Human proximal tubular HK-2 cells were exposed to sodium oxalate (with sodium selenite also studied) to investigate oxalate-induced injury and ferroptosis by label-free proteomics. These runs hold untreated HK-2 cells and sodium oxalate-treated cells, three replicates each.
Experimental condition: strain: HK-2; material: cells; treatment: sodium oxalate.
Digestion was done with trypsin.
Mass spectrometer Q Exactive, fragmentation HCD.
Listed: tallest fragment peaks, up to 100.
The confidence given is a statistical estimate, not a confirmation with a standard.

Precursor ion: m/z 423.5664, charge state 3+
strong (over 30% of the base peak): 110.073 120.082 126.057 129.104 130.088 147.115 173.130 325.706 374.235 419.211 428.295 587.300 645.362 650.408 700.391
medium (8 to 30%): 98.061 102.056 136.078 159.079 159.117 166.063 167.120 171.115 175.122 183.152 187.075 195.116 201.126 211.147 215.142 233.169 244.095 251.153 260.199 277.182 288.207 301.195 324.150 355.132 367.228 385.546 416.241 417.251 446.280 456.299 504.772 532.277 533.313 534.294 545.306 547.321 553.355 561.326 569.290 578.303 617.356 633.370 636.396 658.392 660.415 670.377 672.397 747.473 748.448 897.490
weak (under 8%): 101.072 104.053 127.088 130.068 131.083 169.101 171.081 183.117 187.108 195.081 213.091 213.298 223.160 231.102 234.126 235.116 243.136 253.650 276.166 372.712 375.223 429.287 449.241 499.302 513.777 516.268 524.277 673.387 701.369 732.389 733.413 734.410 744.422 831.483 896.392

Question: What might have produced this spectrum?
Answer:
1. IEENLHC[Carbamidomethyl]IIK (0.99)

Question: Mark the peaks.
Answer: [(147.115, "y1"), (260.199, "y2"), (533.313, "y4"), (670.377, "y5"), (897.490, "y7"), (513.777, "y8++"), (578.303, "y9++"), (243.136, "b2"), (896.392, "b7"), (129.104, "y1-H2O"), (130.088, "y1-NH3"), (504.772, "y8-H2O++"), (569.290, "y9-H2O++"), (215.142, "a2"), (102.056, "Imm-E"), (110.073, "Imm-H")]